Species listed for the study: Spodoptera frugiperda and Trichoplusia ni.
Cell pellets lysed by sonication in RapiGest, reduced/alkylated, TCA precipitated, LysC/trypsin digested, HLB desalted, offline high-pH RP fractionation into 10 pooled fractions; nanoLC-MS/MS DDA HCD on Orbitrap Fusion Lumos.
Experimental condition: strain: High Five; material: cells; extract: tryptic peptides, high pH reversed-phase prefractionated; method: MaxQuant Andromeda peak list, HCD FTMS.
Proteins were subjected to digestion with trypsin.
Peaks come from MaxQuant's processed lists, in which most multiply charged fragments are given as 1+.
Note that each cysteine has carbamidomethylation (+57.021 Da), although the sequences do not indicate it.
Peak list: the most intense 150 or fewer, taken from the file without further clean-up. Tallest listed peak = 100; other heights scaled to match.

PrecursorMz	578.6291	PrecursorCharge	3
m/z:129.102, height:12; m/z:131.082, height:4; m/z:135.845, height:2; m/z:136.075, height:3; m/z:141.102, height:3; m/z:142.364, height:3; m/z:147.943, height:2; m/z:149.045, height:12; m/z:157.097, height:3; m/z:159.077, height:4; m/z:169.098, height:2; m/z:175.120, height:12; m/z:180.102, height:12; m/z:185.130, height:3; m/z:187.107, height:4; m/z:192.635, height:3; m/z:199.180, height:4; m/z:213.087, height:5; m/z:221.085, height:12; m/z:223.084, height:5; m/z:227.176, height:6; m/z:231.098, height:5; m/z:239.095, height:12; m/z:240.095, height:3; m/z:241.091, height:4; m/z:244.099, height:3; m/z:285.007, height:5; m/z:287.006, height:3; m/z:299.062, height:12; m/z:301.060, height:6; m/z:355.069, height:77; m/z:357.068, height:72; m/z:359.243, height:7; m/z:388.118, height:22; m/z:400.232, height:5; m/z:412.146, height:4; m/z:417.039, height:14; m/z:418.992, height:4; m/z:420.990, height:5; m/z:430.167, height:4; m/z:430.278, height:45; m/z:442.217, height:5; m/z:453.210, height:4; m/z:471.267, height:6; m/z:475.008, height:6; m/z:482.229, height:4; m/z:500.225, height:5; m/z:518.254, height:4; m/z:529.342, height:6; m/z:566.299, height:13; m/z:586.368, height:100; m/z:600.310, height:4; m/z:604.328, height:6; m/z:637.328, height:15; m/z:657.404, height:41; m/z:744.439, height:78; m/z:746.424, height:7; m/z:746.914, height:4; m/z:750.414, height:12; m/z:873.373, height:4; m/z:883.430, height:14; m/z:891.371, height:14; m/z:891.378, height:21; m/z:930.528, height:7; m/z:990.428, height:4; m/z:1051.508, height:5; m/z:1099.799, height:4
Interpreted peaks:
y6: 586.368
y8: 744.439
y4: 430.278
y7: 657.404
b7: 891.378
y1: 175.120
y3: 359.243
y5: 529.342
b8: 990.428
b7-18: 873.373
b4: 518.254
y12-17^2+: 600.310
Putative peptide: IM[Oxidation]KEEEDVSAGVAAIR (0.99)
Mods: oxidation on M2
Molecular formula: C72H124N20O27S
Calculated mass: 1732.8666 Da
Precursor mass error: -0.6 ppm
Explained intensity: 40%
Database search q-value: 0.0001
Protein match: Translation initiation factor eIF2B subunit alpha (LOC113492631, A0A7E5VCI0)
Position in protein: 13-28
Species: Trichoplusia ni